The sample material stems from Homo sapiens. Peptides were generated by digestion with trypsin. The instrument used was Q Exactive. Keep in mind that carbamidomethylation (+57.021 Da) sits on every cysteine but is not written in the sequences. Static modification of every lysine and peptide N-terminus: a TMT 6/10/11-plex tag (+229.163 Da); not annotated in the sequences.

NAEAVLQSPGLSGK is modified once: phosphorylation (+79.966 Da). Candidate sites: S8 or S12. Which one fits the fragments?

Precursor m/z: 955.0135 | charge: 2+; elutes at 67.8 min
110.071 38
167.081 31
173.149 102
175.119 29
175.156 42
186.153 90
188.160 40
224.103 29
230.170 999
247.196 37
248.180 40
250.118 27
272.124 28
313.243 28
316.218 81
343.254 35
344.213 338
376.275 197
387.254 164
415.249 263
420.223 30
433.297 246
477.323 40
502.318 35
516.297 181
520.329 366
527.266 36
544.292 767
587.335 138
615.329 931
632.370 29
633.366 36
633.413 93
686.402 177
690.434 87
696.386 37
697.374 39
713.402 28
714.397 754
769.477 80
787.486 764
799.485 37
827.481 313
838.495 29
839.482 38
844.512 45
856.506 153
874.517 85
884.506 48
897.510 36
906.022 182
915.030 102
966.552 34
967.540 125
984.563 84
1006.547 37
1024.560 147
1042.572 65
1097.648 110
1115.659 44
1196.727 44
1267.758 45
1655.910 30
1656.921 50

The peptide is NAEAVLQS(+79.97)PGLSGK, with the modification on S8. S8 fits y3 at 520.329, y4 at 633.413 and y6 at 787.486; the alternative, S12, fails to.

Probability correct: 0.99
Interpreted peaks: {"376.28": "y1 +K", "433.30": "y2 +G", "520.33": "y3 +S", "633.41": "y4 +L", "690.43": "y5 +G", "787.49": "y6 +P", "344.21": "b1 +N", "415.25": "b2 +A", "544.29": "b3 +E", "615.33": "b4 +A", "714.40": "b5 +V", "827.48": "b6 +L", "502.32": "y3-H2O", "769.48": "y6-H2O", "856.51": "y7-H3PO4", "984.56": "y8-H3PO4", "1097.65": "y9-H3PO4", "1196.73": "y10-H3PO4", "1267.76": "y11-H3PO4", "527.27": "b3-NH3", "696.39": "b5-H2O", "697.37": "b5-NH3", "1024.56": "b8-H3PO4", "316.22": "a1", "387.25": "a2", "516.30": "a3", "587.34": "a4", "686.40": "a5", "799.49": "a6", "906.02": "prec-H3PO4 2+", "272.12": "int. AEA", "230.17": "tag ion"}